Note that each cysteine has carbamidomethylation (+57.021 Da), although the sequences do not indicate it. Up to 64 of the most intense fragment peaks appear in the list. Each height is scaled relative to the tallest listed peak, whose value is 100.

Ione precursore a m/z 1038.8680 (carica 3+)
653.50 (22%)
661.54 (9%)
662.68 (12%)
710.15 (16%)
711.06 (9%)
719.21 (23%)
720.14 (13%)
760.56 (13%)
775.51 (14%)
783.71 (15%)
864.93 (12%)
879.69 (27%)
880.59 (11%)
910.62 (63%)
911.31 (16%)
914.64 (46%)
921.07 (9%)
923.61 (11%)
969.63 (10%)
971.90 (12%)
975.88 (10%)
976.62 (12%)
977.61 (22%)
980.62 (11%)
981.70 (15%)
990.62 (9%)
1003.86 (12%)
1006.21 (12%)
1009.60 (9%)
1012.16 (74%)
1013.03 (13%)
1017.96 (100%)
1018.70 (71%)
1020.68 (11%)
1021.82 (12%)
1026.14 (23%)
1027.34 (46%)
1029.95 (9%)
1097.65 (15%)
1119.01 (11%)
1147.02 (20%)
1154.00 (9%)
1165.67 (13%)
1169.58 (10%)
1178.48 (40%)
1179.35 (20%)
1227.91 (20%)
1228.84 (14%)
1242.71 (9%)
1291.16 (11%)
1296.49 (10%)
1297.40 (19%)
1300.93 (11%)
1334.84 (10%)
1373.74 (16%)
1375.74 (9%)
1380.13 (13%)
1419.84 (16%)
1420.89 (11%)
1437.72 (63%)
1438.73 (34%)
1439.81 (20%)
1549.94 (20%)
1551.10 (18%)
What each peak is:
879.69: y(8)+
980.62: y(9)+
1437.72: y(13)+
783.71: y(14)++
975.88: y(18)++
1178.48: y(21)++
1227.91: y(22)++
1296.49: y(23)++
910.62: y(24)+++
661.54: b(6)+
760.56: b(7)+
923.61: b(8)+
1165.67: b(10)+
662.68: b(12)++
719.21: b(13)++
1549.94: b(14)+
775.51: b(14)++
1018.70: b(18)++
1119.01: b(20)++
1380.13: b(25)++
880.59: y(8)+ iso1
1438.73: y(13)+ iso1
1551.10: b(14)+ iso1
Peptide matches:
* ALSDHHVYLEGTLLKPNM[+15.9949]VTPGHACPIK, probability 0.90
PTMs: oxidation on M18; Molecular formula: C138H220N38O40S2; Theoretical neutral mass: 3113.5790 Da; Intensity explained: 41%; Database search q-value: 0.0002; Source protein: Fructose-bisphosphate aldolase C (Aldoc, P05063)

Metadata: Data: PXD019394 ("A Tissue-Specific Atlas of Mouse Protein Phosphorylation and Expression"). Organism of origin: Mus musculus. The sample: run type: fraction series; material: brain; extract: whole proteome, in-gel tryptic digest; fraction: 9. Proteolysis: trypsin. Spectra were acquired by CID fragmentation; the instrument was LTQ Orbitrap. Fragment masses are of low resolution, good to about 0.5 m/z.